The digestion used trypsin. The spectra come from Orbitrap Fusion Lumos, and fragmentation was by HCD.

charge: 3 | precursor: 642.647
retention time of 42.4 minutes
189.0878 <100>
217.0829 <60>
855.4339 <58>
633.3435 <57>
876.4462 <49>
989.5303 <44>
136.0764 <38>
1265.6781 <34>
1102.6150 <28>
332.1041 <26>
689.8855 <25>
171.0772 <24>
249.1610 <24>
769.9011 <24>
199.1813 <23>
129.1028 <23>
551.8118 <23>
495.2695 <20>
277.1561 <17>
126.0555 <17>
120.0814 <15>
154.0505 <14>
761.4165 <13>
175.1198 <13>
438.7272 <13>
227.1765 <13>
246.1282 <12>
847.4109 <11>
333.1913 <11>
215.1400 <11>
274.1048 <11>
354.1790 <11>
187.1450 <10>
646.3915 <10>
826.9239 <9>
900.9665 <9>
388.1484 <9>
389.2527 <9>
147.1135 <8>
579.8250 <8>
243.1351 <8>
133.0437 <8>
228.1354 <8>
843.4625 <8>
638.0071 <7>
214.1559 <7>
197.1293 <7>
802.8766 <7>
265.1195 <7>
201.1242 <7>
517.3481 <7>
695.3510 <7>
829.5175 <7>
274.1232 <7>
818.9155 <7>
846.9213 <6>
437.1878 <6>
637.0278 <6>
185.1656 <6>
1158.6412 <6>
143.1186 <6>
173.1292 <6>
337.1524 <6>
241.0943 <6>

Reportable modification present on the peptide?
Yes, the peptide has carbamidomethylation on C5.

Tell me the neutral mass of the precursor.
First m/z − 1.00728, then × 3: 1924.919 Da.

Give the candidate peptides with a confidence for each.
SEGNC(cam)IYLIDDEKTLR
Est. probability: 99%

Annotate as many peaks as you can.
133.0437 → C(cam) immonium
136.0764 → Y immonium
175.1198 → y1
187.1450 → TL-28 internal
189.0878 → a2
197.1293 → TL-18 internal
199.1813 → LI-28 internal
215.1400 → TL internal
217.0829 → b2
227.1765 → LI internal
246.1282 → C(cam)I-28 internal
249.1610 → IY-28 internal
274.1048 → b3
274.1232 → C(cam)I internal
277.1561 → IY internal
332.1041 → GNC(cam) internal
388.1484 → b4
389.2527 → y3
437.1878 → C(cam)IY internal
438.7272 → y7^2
495.2695 → y8^2
517.3481 → y4
551.8118 → y9^2
633.3435 → y10^2
646.3915 → y5
689.8855 → y11^2
761.4165 → y6
769.9011 → y12^2
826.9239 → y13^2
846.9213 → y14-17^2
855.4339 → y14^2
876.4462 → y7
989.5303 → y8
1102.6150 → y9
1265.6781 → y10

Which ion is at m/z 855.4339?
You are looking at y14^2 at m/z 855.4339, which corresponds to the last 14 residues (GNCIYLIDDEKTLR), charge 2+.

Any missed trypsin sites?
1 missed, following K13.